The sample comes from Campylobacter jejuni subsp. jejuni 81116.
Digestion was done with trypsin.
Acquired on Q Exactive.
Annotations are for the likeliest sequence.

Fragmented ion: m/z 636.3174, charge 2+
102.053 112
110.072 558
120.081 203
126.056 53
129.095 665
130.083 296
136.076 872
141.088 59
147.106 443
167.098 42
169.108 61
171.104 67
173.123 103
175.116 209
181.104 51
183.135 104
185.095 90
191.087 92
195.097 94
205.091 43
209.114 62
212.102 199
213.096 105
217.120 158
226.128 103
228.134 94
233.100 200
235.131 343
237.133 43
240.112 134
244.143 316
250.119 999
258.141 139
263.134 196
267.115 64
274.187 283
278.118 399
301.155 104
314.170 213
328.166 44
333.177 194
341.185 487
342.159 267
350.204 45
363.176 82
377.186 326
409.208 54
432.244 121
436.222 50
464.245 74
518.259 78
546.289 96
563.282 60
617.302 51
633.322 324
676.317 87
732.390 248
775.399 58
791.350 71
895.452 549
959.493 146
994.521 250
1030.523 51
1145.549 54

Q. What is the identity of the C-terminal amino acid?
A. Lysine, written K.

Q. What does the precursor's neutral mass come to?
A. The m/z less the proton mass (1.00728), all multiplied by 2, is 1270.620 Da.

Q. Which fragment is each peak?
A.
y3 +GEK	333.177
y4 +V	432.244
y5 +N	546.289
y6 +S	633.322
y7 +V	732.390
y8 +Y	895.452
y9 +V	994.521
b3 +NYV	377.186
a2	250.119
imm Y	136.076

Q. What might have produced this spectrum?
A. NYVYVSNVGEK (prob. 99%)

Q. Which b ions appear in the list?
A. b3.

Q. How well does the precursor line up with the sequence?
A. Theoretical m/z = 636.3170, thus error = +0.7 ppm.

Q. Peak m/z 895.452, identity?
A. m/z 895.452 represents y8, namely the last 8 residues (YVSNVGEK), charge 1+.

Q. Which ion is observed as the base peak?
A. m/z: 250.119 | Ion: a2 | Description: the first 2 residues (NY), charge 1+, minus CO